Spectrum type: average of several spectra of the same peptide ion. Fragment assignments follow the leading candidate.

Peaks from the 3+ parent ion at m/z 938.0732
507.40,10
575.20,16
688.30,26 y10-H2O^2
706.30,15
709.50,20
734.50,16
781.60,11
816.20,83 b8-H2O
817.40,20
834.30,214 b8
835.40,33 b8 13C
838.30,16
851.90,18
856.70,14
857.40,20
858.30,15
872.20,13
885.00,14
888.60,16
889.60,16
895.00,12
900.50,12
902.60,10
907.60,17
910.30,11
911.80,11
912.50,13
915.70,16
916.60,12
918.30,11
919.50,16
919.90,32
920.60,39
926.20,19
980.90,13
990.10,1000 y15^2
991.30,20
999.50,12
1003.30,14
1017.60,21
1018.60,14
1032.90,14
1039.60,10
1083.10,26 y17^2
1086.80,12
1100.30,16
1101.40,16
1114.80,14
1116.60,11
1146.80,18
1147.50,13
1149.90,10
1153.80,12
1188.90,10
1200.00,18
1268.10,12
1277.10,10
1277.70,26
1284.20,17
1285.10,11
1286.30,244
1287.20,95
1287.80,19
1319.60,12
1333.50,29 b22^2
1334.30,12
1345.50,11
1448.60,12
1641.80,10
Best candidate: YTAAIQSVPLC[+57.0215]QSFC[+57.0215]DDWYEAC[+57.0215]K
How sure: high
Modified residues: carbamidomethylation on C11, carbamidomethylation on C15 and carbamidomethylation on C22
Formula: C123H178N30O40S3
Theoretical neutral mass: 2811.1979 Da
Matched intensity: 53%
Residues whose order the peaks leave open: Y1-Q6, S7-V8, P9-C22

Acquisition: Taxonomy: Gallus gallus. The technique used to fragment the peptides was CID. Low-resolution MS/MS; allow 0.5 m/z on fragment masses.